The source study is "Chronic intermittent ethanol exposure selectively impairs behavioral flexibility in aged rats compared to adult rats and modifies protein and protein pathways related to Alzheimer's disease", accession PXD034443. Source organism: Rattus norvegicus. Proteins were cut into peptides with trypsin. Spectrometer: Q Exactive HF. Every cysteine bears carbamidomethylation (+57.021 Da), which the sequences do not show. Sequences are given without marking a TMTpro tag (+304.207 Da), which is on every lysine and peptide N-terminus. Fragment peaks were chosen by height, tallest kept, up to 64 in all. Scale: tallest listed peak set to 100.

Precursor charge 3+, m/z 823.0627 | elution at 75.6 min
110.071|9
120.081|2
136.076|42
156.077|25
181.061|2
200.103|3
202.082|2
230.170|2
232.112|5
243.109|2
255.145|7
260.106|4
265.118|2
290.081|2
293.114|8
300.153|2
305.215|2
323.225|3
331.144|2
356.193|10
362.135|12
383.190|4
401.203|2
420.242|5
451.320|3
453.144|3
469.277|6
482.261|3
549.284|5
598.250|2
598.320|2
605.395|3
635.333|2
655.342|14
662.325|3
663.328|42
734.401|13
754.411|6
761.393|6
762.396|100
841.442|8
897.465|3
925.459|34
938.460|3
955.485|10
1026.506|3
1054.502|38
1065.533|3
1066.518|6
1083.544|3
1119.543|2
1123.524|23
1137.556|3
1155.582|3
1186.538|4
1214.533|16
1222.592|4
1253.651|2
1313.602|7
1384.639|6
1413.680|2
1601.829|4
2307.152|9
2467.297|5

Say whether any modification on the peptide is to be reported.
Negative.

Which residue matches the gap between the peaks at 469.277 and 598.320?
The residue matching the gap of 129.043 is glutamate (E), residue mass 129.043.

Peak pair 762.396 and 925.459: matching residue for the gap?
They sit 163.063 apart, and that matches tyrosine (Y) (residue mass 163.063).

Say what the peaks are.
{"110.071": "immonium H", "136.076": "immonium Y", "156.077": "y1", "200.103": "int AQ", "202.082": "int NS", "232.112": "int CV-CO", "243.109": "int QN", "255.145": "y2", "260.106": "int CV", "265.118": "int YE-CO", "290.081": "int EC", "293.114": "int YE", "305.215": "intact tag", "331.144": "int CVA", "356.193": "y3", "401.203": "int GEIT", "420.242": "b1", "453.144": "int YEC", "469.277": "y4", "549.284": "b2", "598.320": "y5", "635.333": "a3", "655.342": "y6", "663.328": "b3", "734.401": "a4", "754.411": "y7", "762.396": "b4", "841.442": "y8", "897.465": "a5", "925.459": "b5", "938.460": "y9-NH3", "955.485": "y9", "1026.506": "a6", "1054.502": "b6", "1065.533": "y10-H2O", "1066.518": "y10-NH3", "1083.544": "y10", "1137.556": "y11-NH3", "1186.538": "a7", "1214.533": "b7", "1253.651": "y12", "1313.602": "b8", "1384.639": "b9", "1413.680": "y13"}

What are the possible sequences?
DENVYECVAQNSVGEITVH
Probability: 0.99

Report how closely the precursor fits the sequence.
theoretical_mz=823.0625; error=+0.2 ppm.